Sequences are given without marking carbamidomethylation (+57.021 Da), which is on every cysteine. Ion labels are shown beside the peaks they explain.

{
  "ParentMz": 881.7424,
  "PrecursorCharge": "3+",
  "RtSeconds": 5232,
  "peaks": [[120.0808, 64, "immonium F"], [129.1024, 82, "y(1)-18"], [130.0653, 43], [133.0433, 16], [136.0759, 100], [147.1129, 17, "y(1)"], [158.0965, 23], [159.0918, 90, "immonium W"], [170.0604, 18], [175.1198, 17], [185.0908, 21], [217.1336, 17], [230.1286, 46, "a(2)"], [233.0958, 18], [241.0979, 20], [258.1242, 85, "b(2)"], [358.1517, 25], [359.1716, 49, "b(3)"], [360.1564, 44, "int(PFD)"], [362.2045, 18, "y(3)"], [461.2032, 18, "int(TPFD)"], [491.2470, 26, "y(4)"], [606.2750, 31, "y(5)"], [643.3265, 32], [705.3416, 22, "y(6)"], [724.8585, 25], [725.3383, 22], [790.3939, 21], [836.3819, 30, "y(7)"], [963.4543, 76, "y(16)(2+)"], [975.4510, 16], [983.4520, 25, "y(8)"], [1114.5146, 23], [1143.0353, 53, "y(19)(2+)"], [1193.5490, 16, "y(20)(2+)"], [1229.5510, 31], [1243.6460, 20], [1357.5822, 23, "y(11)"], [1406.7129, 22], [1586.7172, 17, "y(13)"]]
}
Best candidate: WATPFDPELTKQDMFMVDENTK (almost certain, 99%)
PTMs: none; Chemical formula: C118H175N27O38S2; Calculated mass: 2642.2033 Da; Explained intensity: 61%; Cleavages seen: 12 of 21; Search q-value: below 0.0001; Organism: Dicentrarchus labrax; Neutral mass: 2642.205 Da; Order not shown by the fragments: W1-A2, P4-D6, P7-L9, T10-K11, Q12-M14, N20-T21

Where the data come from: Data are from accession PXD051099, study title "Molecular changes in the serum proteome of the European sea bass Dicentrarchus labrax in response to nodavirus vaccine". Species: Dicentrarchus labrax. Recorded for this sample: material: blood serum. The proteins were cleaved with trypsin. Instrument of acquisition: Orbitrap Exploris 480.